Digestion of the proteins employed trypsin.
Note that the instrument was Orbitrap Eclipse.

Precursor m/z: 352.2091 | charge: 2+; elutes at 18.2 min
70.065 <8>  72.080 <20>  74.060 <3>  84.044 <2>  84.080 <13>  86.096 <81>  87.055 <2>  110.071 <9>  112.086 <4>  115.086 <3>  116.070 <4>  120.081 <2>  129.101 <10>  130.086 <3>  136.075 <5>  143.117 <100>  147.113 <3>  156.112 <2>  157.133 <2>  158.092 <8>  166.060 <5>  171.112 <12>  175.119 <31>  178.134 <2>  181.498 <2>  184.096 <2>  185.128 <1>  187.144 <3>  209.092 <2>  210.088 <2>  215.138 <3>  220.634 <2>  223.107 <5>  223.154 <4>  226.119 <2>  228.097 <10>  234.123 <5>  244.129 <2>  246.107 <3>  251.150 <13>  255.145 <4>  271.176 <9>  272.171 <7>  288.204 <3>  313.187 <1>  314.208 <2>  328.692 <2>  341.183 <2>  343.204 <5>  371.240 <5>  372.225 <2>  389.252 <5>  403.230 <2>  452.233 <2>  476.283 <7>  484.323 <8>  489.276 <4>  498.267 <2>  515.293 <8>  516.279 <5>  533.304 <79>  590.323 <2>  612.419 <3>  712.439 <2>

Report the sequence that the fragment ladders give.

From precursor m/z 352.2091 and charge 2+, the neutral mass comes to 702.404 Da.

We read the y series from the C-terminus, starting from water plus a proton (19.018):
y1 175.119: +156.101 = R
y2 288.204: +113.085 = L/I
y3 389.252: +101.048 = T
y4 476.283: +87.031 = S
y5 533.304: +57.021 = G
Delta (MH+ - last y): 170.11 = a gap, perhaps A + V, or G + L/I

Reading, N- to C-terminus: [170.11 Da]GSTLR (unresolved stretches are given as masses). Mass does not tell L from I, so L stands for either.

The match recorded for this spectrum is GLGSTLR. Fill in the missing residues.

170.11 Da is GL, whose residues add up to 170.106.
Total: 702.402 Da calculated, 702.404 Da from the precursor.

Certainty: 99%
Marked peaks:
| m/z | ion |
|---|---|
| 143.117 | a2 |
| 86.096 | immonium L/I |
| 533.304 | y5 |
| 175.119 | y1 |
| 171.112 | b2 |
| 228.097 | internal GST-H2O |
| 271.176 | y2-NH3 |
| 158.092 | y1-NH3 |
| 515.293 | y5-H2O |
| 476.283 | y4 |
| 516.279 | y5-NH3 |
| 389.252 | y3 |
| 371.240 | y3-H2O |
| 343.204 | precursor-H2O^2 |
| 112.086 | immonium R-NH3 |
| 288.204 | y2 |
| 215.138 | internal TL |
| 187.144 | internal TL-CO |
| 74.060 | immonium T |
| 246.107 | internal GST |
| 372.225 | y3-NH3 |